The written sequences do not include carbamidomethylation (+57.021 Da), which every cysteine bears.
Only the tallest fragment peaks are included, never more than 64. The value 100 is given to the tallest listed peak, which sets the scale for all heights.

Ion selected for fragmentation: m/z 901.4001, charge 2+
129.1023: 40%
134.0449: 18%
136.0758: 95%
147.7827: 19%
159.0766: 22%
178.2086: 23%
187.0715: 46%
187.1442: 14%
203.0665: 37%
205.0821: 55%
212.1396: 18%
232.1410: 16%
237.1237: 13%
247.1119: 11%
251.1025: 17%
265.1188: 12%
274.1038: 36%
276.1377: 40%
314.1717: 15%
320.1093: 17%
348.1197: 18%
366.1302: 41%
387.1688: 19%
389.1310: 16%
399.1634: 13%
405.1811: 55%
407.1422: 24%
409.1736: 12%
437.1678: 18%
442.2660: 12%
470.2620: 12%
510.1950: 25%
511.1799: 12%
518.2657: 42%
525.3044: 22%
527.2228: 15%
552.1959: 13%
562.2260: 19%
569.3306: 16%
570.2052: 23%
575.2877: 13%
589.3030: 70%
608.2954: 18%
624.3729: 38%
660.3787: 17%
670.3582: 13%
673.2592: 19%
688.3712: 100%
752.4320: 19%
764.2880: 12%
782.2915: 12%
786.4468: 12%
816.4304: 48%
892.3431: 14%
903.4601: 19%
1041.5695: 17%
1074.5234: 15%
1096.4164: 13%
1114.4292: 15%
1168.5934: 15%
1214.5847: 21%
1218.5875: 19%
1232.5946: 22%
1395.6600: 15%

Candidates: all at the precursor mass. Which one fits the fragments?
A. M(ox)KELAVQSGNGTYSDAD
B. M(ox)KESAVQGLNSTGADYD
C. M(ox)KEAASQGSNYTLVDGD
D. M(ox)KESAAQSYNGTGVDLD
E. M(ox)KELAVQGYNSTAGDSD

It's A: M(ox)KELAVQSGNGTYSDAD.

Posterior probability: 99%
Peak assignments: 134.04 y1 | 136.08 Y immonium | 159.08 internal GT | 187.07 y2-18 | 203.07 internal SD | 205.08 y2 | 212.14 b2-64 | 237.12 internal TY-28 | 247.11 internal TY-18 | 251.10 internal YS | 265.12 internal TY | 274.10 internal SDA | 276.14 b2 | 314.17 internal ELA | 320.11 y3 | 348.12 internal YSD-18 | 366.13 internal YSD | 387.17 b3-18 | 389.13 y4-18 | 405.18 b3 | 407.14 y4 | 409.17 internal GTYS | 437.17 internal YSDA | 442.27 internal KELA | 518.27 b4 | 525.30 b5-64 | 552.20 y5-18 | 570.21 y5 | 589.30 b5 | 624.37 b6-64 | 660.38 a6 | 670.36 b6-18 | 688.37 b6 | 752.43 b7-64 | 816.43 b7 | 903.46 b8 | 1074.52 b10 | 1096.42 y11-18 | 1114.43 y11 | 1168.59 b12-64 | 1214.58 b12-18 | 1232.59 b12 | 1395.66 b13